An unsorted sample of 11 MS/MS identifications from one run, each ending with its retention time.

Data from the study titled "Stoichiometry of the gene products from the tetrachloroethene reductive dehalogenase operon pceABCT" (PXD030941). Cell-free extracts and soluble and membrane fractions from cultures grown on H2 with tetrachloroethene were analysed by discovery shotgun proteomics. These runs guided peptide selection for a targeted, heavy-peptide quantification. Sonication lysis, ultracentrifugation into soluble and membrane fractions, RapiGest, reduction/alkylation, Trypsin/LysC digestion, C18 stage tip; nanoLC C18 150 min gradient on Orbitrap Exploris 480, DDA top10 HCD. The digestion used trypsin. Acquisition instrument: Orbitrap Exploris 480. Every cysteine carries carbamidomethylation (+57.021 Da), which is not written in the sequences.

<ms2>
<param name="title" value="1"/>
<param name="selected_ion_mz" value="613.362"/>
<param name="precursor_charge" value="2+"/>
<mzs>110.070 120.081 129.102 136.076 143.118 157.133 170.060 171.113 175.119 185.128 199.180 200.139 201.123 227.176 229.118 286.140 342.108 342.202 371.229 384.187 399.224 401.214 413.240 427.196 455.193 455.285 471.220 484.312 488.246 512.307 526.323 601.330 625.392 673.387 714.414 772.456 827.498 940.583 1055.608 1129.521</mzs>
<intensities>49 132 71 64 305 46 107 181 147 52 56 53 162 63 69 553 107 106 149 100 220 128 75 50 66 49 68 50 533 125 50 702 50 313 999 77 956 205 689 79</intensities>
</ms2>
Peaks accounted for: {"143.12": "a2+", "171.11": "b2+", "175.12": "y1+", "199.18": "internal IL-CO", "201.12": "internal LS", "227.18": "internal IL", "229.12": "internal DI", "286.14": "b3+", "342.20": "internal DIL", "371.23": "a4+", "384.19": "y3-NH3+", "399.22": "b4+", "401.21": "y3+", "455.29": "internal DILL", "471.22": "y4-NH3+", "484.31": "a5+", "488.25": "y4+", "512.31": "b5+", "601.33": "y5+", "625.39": "b6+", "714.41": "y6+", "827.50": "y7+", "940.58": "y8+", "1055.61": "y9+"}
Best match: AVDILLLSPER (99%)
Eluted at 67.6 min

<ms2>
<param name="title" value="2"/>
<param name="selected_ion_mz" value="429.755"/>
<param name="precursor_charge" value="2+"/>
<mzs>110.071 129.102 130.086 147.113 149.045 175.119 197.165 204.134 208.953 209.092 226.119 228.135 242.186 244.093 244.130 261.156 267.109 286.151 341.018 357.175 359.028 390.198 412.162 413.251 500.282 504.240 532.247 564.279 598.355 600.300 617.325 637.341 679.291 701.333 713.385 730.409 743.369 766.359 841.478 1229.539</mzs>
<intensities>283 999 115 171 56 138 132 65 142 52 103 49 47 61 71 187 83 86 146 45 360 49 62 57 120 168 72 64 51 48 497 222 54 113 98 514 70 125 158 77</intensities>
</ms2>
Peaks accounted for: {"129.10": "y1-H2O+", "130.09": "y1-NH3+", "147.11": "y1+", "242.19": "b2+", "244.13": "y2-NH3+", "261.16": "y2+", "357.18": "internal LNE", "390.20": "y3+", "504.24": "y4+", "598.36": "b5+", "600.30": "y5-NH3+", "617.33": "y5+", "713.39": "y6-NH3+", "730.41": "y6+"}
Best match: KLLNENK (99%)
Eluted at 30.5 min

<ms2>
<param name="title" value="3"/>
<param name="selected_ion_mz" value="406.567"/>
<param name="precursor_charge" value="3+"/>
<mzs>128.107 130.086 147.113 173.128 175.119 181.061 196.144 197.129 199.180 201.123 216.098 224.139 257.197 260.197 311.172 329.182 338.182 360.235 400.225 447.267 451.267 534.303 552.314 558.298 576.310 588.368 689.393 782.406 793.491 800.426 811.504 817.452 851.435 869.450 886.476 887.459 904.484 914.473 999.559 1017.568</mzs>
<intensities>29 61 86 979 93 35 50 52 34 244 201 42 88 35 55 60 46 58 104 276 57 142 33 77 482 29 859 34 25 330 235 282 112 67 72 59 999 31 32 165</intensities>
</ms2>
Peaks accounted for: {"173.13": "a2+", "175.12": "y1+", "201.12": "b2+", "216.10": "internal SQ", "224.14": "y4++", "311.17": "internal ISQ-H2O", "329.18": "internal ISQ", "360.24": "y3+", "400.23": "y7-H2O++", "447.27": "y4+", "558.30": "y5-H2O+", "576.31": "y5+", "689.39": "y6+", "800.43": "y7-NH3+", "817.45": "y7+", "886.48": "y8-H2O+", "887.46": "y8-NH3+", "904.48": "y8+", "999.56": "y9-H2O+", "1017.57": "y9+"}
Best match: SLISQLESGKR (99%)
Eluted at 54.0 min

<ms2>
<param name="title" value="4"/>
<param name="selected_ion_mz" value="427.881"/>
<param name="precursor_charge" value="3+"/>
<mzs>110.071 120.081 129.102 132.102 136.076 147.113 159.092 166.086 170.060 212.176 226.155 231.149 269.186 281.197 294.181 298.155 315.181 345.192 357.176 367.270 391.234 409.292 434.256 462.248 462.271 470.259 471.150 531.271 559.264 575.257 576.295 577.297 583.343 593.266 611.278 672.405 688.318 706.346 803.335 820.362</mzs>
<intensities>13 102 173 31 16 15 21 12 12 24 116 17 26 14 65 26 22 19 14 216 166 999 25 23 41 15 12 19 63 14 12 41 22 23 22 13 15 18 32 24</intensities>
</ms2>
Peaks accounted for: {"120.08": "imm(F)", "159.09": "imm(W)", "166.09": "y1+", "294.18": "y2+", "298.16": "b2-NH3+", "315.18": "b2+", "391.23": "y3+", "434.26": "a3+", "462.25": "b3+", "462.27": "y4+", "559.26": "b4-NH3+", "576.30": "b4+", "577.30": "y5+", "706.35": "y6+", "803.34": "b6-NH3+", "820.36": "b6+"}
Best match: KWFNEDAPKF (99%)
Eluted at 56.6 min

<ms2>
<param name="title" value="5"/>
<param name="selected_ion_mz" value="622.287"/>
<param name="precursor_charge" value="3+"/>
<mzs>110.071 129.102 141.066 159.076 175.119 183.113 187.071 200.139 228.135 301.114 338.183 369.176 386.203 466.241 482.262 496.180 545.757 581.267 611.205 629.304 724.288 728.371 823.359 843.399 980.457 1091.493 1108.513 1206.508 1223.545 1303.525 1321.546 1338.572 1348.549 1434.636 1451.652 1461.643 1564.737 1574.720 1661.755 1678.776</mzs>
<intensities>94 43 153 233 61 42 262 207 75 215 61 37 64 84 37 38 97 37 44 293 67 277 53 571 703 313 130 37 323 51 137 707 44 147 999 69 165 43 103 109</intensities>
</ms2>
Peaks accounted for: {"110.07": "imm(H)", "159.08": "a2+", "175.12": "y1+", "187.07": "b2+", "200.14": "internal NI-CO", "228.14": "internal NI", "301.11": "b3+", "338.18": "y2+", "466.24": "y3+", "496.18": "internal DDQH", "545.76": "y8-H2O++", "629.30": "y4+", "728.37": "y5+", "843.40": "y6+", "980.46": "y7+", "1091.49": "y8-NH3+", "1108.51": "y8+", "1206.51": "y9-NH3+", "1223.55": "y9+", "1321.55": "y10-NH3+", "1338.57": "y10+", "1434.64": "y11-NH3+", "1451.65": "y11+", "1564.74": "y12+", "1661.76": "y13-NH3+", "1678.78": "y13+"}
Best match: GENILDDQHDVYQYR (99%)
Eluted at 53.2 min

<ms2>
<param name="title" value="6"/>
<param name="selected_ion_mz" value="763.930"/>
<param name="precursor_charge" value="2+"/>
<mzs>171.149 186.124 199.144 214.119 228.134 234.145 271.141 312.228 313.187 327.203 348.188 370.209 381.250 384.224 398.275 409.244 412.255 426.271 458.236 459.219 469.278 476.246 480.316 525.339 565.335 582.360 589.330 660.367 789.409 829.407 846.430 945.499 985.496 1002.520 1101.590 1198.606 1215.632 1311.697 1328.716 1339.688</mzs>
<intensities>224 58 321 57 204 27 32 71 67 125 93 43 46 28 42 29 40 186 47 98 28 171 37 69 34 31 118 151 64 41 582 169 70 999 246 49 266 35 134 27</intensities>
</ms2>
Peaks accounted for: {"171.15": "a2+", "186.12": "internal NV-CO", "199.14": "b2+", "214.12": "internal NV", "228.13": "internal IN", "234.15": "y2+", "271.14": "internal NVG", "312.23": "b3+", "313.19": "internal AIQ", "327.20": "internal VIN", "348.19": "y3+", "370.21": "internal NVGV", "384.22": "internal INVG", "398.28": "a4+", "409.24": "b4-NH3+", "426.27": "b4+", "458.24": "y4-H2O+", "459.22": "y4-NH3+", "476.25": "y4+", "525.34": "b5+", "565.34": "b6-NH3+", "582.36": "b6+", "589.33": "y5+", "660.37": "y6+", "789.41": "y7+", "829.41": "y8-NH3+", "846.43": "y8+", "945.50": "y9+", "985.50": "y10-NH3+", "1002.52": "y10+", "1101.59": "y11+", "1198.61": "y12-NH3+", "1215.63": "y12+", "1311.70": "y13-NH3+", "1328.72": "y13+"}
Best match: VVINVGVGEAIQNSK (99%)
Eluted at 58.0 min

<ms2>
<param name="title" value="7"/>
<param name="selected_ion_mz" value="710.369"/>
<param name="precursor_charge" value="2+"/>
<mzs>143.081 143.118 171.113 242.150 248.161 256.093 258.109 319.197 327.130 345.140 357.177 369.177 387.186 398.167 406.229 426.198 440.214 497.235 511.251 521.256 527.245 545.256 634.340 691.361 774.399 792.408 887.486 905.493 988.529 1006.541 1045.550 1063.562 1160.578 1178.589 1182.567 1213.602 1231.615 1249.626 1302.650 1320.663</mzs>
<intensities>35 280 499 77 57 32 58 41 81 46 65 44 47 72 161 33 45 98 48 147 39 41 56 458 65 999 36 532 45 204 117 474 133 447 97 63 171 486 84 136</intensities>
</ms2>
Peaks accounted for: {"143.08": "internal AA", "143.12": "a2+", "171.11": "b2+", "242.15": "b3+", "248.16": "y2+", "258.11": "internal AAD", "319.20": "y3+", "345.14": "internal ADGT", "357.18": "b4+", "387.19": "internal DGTI", "406.23": "y4+", "497.24": "b6-H2O+", "521.26": "y5+", "634.34": "y6+", "691.36": "y7+", "774.40": "y8-H2O+", "792.41": "y8+", "887.49": "y9-H2O+", "905.49": "y9+", "988.53": "y10-H2O+", "1006.54": "y10+", "1045.55": "y11-H2O+", "1063.56": "y11+", "1160.58": "y12-H2O+", "1178.59": "y12+", "1231.62": "y13-H2O+", "1249.63": "y13+", "1302.65": "y14-H2O+", "1320.66": "y14+"}
Best match: VAADGTITGLDSATK (99%)
Eluted at 51.2 min

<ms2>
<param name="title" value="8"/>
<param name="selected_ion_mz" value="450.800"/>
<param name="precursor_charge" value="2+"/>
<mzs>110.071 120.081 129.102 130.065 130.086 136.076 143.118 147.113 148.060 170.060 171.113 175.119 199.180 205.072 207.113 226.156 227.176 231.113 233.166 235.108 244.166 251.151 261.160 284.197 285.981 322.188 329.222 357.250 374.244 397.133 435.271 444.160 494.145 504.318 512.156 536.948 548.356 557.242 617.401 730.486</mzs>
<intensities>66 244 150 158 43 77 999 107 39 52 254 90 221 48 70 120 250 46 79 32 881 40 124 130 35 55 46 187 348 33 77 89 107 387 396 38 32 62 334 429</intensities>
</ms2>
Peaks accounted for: {"120.08": "imm(F)", "129.10": "y1-H2O+", "130.09": "y1-NH3+", "143.12": "a2+", "147.11": "y1+", "171.11": "b2+", "199.18": "internal IL-CO", "226.16": "y2-H2O+", "227.18": "internal IL", "233.17": "internal IF-CO", "244.17": "y2+", "261.16": "internal IF", "284.20": "b3+", "357.25": "y3+", "374.24": "internal LIF", "504.32": "y4+", "617.40": "y5+", "730.49": "y6+"}
Best match: GILIFLPK (99%)
Eluted at 71.0 min

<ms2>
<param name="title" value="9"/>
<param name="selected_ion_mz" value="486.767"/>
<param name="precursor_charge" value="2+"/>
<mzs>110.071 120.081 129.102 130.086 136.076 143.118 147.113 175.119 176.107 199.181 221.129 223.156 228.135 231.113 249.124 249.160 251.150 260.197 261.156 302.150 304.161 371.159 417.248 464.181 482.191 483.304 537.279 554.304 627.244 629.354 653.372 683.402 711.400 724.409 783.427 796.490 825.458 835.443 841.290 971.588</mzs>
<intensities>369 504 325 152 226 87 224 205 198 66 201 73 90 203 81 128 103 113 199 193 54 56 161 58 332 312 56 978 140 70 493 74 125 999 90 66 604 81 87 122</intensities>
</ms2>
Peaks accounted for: {"110.07": "imm(H)", "120.08": "imm(F)", "175.12": "y1+", "221.13": "a2+", "223.16": "internal HL-CO", "231.11": "b2-H2O+", "249.12": "b2+", "251.15": "internal HL", "302.15": "b3-H2O+", "304.16": "y2+", "417.25": "y3+", "537.28": "y4-NH3+", "554.30": "y4+", "653.37": "y5+", "724.41": "y6+", "825.46": "y7+"}
Best match: FTAVHLER (99%)
Eluted at 45.7 min

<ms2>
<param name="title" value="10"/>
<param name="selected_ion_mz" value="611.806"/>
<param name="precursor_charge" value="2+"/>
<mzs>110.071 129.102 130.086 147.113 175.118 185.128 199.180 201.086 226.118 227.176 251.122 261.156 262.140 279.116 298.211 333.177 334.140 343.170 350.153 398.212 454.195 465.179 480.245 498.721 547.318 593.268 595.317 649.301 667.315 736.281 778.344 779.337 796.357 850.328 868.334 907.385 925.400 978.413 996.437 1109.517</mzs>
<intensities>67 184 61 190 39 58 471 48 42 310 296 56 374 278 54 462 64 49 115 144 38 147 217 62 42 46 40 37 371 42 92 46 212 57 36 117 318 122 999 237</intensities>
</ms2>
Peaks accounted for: {"110.07": "imm(H)", "129.10": "y1-H2O+", "130.09": "y1-NH3+", "147.11": "y1+", "185.13": "internal LA", "199.18": "a2+", "201.09": "internal AE", "227.18": "b2+", "261.16": "y2+", "298.21": "b3+", "398.21": "y3+", "454.20": "y8-H2O++", "498.72": "y9++", "593.27": "y5-NH3+", "649.30": "y6-H2O+", "667.32": "y6+", "778.34": "y7-H2O+", "779.34": "y7-NH3+", "796.36": "y7+", "907.39": "y8-H2O+", "925.40": "y8+", "996.44": "y9+", "1109.52": "y10+"}
Best match: ILAEEGPDHNK (99%)
Eluted at 35.6 min

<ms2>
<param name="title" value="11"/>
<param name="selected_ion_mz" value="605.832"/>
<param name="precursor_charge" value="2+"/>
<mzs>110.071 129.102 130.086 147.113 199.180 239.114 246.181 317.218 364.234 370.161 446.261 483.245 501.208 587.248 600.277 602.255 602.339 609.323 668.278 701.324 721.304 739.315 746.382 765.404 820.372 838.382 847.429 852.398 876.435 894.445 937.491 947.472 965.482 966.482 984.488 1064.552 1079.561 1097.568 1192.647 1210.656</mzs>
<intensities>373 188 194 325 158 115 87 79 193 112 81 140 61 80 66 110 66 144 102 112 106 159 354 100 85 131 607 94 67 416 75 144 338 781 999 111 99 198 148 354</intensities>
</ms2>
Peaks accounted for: {"110.07": "imm(H)", "129.10": "y1-H2O+", "130.09": "y1-NH3+", "147.11": "y1+", "199.18": "a2+", "239.11": "internal HT", "246.18": "y2+", "317.22": "y3+", "364.23": "b3+", "446.26": "y4+", "483.25": "b8++", "501.21": "internal HYEA", "602.34": "b5+", "609.32": "y5+", "746.38": "y6+", "765.40": "b6+", "847.43": "y7+", "876.44": "b7-H2O+", "894.45": "b7+", "937.49": "a8+", "947.47": "b8-H2O+", "965.48": "b8+", "966.48": "y8-H2O+", "984.49": "y8+", "1064.55": "b9+", "1079.56": "y9-H2O+", "1097.57": "y9+", "1210.66": "parent+"}
Best match: LLHTHYEAVK (99%)
Eluted at 38.0 min